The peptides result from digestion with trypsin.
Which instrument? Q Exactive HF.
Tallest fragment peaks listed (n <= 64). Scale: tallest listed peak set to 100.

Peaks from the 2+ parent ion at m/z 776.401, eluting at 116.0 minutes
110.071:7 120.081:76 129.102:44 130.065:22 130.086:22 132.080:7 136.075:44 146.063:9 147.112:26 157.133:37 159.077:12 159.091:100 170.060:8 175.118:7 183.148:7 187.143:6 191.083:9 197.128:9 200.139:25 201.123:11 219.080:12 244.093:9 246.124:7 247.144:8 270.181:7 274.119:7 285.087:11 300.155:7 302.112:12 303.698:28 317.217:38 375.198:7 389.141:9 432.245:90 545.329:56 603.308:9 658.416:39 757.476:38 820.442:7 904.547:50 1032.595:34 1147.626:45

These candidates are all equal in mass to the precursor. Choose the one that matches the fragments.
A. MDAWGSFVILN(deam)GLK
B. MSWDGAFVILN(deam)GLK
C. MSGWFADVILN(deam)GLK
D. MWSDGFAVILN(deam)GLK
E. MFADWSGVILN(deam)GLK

B, peptide MSWDGAFVILN(deam)GLK.

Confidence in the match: 0.99
Annotation: 147.112 [y1], 317.217 [y3], 432.245 [y4], 545.329 [y5], 658.416 [y6], 757.476 [y7], 904.547 [y8], 1032.595 [y10], 1147.626 [y11], 219.080 [b2], 129.102 [y1-H2O], 130.086 [y1-NH3], 191.083 [a2], 244.093 [int. DGA], 246.124 [int. SW-CO], 247.144 [int. FV], 274.119 [int. SW], 302.112 [int. WD], 375.198 [int. GAFV], 389.141 [int. SWD], 120.081 [imm F], 159.091 [imm W]